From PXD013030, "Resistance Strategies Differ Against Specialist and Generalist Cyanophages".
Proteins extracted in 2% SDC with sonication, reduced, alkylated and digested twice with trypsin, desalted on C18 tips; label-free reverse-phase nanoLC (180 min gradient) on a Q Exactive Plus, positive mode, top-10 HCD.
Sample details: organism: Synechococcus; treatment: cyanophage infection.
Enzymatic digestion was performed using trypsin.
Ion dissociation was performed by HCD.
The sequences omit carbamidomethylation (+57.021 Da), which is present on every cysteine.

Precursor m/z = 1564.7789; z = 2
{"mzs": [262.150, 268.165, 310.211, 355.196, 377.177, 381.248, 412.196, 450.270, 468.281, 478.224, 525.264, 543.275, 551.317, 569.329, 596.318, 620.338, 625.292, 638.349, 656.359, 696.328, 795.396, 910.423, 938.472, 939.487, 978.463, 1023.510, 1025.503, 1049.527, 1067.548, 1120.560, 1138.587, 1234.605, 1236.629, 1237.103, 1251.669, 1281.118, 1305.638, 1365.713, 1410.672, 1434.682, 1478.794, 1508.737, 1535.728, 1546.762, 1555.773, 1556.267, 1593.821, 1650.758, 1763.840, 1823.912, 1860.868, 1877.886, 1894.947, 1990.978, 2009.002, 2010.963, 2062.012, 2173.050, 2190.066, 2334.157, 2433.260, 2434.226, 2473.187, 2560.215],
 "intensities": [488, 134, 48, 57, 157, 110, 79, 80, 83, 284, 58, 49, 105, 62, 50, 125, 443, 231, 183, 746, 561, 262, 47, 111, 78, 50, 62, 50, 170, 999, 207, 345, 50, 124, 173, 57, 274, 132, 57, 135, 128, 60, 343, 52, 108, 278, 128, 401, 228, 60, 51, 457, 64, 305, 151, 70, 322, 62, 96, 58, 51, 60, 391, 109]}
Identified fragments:
y2 +SR 262.150
y3 +D 377.177
y4 +T 478.224
y5 +F 625.292
y6 +A 696.328
y7 +V 795.396
y8 +D 910.423
y9 +L 1023.510
y10 +P 1120.560
y11 +N 1234.605
y12 +A 1305.638
y13 +E 1434.682
y14 +T 1535.728
y15 +D 1650.758
y16 +L 1763.840
y17 +N 1877.886
y18 +L 1990.978
y19 +A 2062.012
y20 +Q 2190.066
y22 +PW 2473.187
y22++ 1237.103
y23 +S 2560.215
b3 +LPV 310.211
b4 +A 381.248
b5 +S 468.281
b6 +T 569.329
b7 +S 656.359
b9 +PW 939.487
b10 +Q 1067.548
b11 +A 1138.587
b12 +L 1251.669
b13 +N 1365.713
b14 +L 1478.794
b15 +D 1593.821
b17 +TE 1823.912
b18 +A 1894.947
b19 +N 2009.002
b22 +PLD 2334.157
y17-NH3 1860.868
y20-NH3 2173.050
b5-H2O 450.270
b6-H2O 551.317
b7-H2O 638.349
precursor-H2O++ 1555.773
precursor-NH3++ 1556.267
int. PVA 268.165
int. PVAS 355.196
int. PWQ 412.196
int. PVASTS 543.275
int. PWQAL 596.318
Matches:
* LPVASTSPWQALNLDTEANPLDVAFTDSR	very high, 99%
Formula: C138H214N36O47 | Share of listed intensity explained: 92% | Cleavages seen: 24 of 28 | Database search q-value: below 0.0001 | Neutral mass: 3127.543 Da | Residues whose order the peaks leave open: L1-V3, P8-W9, S28-R29